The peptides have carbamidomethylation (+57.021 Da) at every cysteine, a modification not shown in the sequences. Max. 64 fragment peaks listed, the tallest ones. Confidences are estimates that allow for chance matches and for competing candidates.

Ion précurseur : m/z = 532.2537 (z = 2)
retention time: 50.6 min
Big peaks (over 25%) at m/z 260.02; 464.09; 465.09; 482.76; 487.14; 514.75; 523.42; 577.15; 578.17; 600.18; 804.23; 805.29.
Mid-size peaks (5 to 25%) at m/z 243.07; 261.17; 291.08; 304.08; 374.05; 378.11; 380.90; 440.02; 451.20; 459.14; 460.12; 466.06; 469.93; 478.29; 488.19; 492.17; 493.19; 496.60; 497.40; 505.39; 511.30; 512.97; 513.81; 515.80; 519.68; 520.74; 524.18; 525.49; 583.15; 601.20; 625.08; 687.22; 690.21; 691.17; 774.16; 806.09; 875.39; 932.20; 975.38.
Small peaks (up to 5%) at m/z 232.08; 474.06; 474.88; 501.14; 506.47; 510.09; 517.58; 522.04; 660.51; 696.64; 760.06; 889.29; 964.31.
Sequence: VCNILCER
Confidence in the match: 0.99
Chemical formula: C42H74N14O14S2
Matched intensity: 58%
Cleavages seen: 7 of 7
Measured neutral mass: 1062.493 Da
Order not shown by the fragments: none
Fragment ions: a2 at 232.08 | b2 at 260.02 | y2 at 304.08 | b3 at 374.05 | a4 at 459.14 | y3 at 464.09 | y7(2+) at 482.76 | b4 at 487.14 | b4 iso1 at 488.19 | precursor-H2O(2+) at 523.42 | y4 at 577.15 | y4 iso1 at 578.17 | b5-NH3 at 583.15 | b5 at 600.18 | b5 iso1 at 601.20 | y5 at 690.21 | y5 iso1 at 691.17 | y6 at 804.23 | y6 iso1 at 805.29 | b7 at 889.29 | y7 at 964.31

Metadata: Material from Pieris rapae rapae was analysed. Digested with trypsin. MS/MS on Orbitrap Fusion Lumos, fragmentation by CID. Low-resolution MS/MS; allow 0.5 m/z on fragment masses.